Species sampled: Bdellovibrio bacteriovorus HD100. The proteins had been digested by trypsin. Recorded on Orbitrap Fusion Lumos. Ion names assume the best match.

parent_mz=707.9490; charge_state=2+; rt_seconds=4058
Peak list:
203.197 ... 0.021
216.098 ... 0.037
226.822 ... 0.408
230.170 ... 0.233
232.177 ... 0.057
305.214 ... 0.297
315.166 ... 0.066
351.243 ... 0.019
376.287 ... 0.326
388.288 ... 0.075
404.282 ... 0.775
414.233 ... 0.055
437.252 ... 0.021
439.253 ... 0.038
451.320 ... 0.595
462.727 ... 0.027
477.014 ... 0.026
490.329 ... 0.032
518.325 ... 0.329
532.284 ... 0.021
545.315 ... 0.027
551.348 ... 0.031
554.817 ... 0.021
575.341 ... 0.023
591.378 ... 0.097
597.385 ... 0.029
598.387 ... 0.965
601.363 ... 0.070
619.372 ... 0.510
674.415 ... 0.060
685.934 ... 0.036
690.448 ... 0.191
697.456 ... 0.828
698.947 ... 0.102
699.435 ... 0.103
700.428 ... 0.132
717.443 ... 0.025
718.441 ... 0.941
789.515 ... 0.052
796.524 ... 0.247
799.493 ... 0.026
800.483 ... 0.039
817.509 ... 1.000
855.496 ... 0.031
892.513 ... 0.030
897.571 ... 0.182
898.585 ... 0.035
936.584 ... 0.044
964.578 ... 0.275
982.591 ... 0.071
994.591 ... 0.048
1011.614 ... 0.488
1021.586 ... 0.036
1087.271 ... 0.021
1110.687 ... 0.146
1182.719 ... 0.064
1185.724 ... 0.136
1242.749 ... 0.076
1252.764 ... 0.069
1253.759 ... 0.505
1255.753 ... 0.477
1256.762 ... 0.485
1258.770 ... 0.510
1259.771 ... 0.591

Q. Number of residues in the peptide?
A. Length: 7 residues.

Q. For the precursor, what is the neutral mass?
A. 1413.883 Da = 2 × (m/z − 1.00728).

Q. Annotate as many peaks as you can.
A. y1 +K[+304.2071] (451.320), y2 +F (598.387), y3 +V (697.456), y4 +V (796.524), y5 +T (897.571), y6 +N (1011.614), b1 +[+304.2071]-V (404.282), b2 +N (518.325), b3 +T (619.372), b4 +V (718.441), b5 +V (817.509), b6 +F (964.578), y6-NH3 (994.591), b3-H2O (601.363), b4-H2O (700.428), b5-H2O (799.493), b5-NH3 (800.483), a1 (376.287), a2 (490.329), a3 (591.378), a4 (690.448), a5 (789.515), a6 (936.584), p-H2O(2+) (698.947), p-NH3(2+) (699.435), internal NT (216.098), internal NTV (315.166), internal NTVV (414.233), intact tag (305.214)

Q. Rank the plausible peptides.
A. [+304.2071]-VNTVVFK[+304.2071] [0.99]

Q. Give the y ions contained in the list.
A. y1, y2, y3, y4, y5 and y6.

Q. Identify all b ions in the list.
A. b1, b2, b3, b4, b5 and b6.

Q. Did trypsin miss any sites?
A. Zero missed sites.